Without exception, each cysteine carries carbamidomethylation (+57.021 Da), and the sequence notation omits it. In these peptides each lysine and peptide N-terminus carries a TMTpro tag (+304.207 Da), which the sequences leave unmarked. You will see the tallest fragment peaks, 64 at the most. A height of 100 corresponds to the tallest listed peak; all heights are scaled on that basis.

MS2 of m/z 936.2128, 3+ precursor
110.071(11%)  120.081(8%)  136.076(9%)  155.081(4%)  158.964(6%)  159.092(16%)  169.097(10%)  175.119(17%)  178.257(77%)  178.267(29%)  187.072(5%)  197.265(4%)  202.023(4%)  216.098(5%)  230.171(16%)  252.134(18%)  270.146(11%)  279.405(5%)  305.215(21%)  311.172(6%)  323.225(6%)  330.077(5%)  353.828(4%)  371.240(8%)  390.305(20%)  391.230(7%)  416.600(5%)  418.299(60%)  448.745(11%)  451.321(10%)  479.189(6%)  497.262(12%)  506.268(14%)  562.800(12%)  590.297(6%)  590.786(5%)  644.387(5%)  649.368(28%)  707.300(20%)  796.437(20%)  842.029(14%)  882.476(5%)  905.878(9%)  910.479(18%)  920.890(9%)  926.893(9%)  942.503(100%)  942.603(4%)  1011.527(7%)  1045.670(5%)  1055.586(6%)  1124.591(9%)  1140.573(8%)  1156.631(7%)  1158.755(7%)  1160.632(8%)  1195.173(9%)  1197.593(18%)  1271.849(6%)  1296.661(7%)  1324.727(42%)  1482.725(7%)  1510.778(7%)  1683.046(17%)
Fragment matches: 175.12 y1 +R, 371.24 y3 +PV, 1045.67 y6 +LKE, 1158.76 y7 +I, 1271.85 y8 +I, 1683.05 y12, 842.03 y12 2+, 1195.17 y18 2+, 418.30 b1 +I, 391.23 b4 2+ +PEH, 448.75 b5 2+ +D, 1124.59 b7 +LD, 562.80 b7 2+, 390.31 a1, 311.17 internal PNV, 479.19 internal PEHD, 707.30 internal PEHDLD, 110.07 immonium H, 305.22 intact tag
Putative peptide: IPEHDLDPNVTIILKEPVR - fairly confident, 90%
Modified residues: only the fixed ones
Theoretical neutral mass: 2805.6250 Da
Error: -3.0 ppm
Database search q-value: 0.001
Source protein: Ribosome-binding protein 1 (Rrbp1, Q99PL5)
Protein positions: 83-101
Species: Mus musculus

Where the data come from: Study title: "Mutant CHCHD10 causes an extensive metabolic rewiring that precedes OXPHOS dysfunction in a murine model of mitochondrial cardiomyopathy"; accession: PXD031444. The sample was prepared from Mus musculus. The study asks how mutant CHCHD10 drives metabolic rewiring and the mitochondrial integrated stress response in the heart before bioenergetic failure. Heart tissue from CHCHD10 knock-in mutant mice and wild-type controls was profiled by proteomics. Sample conditions: material: heart. The digest was prepared with trypsin. MS2 spectra: HCD, acquired on Orbitrap Fusion Lumos.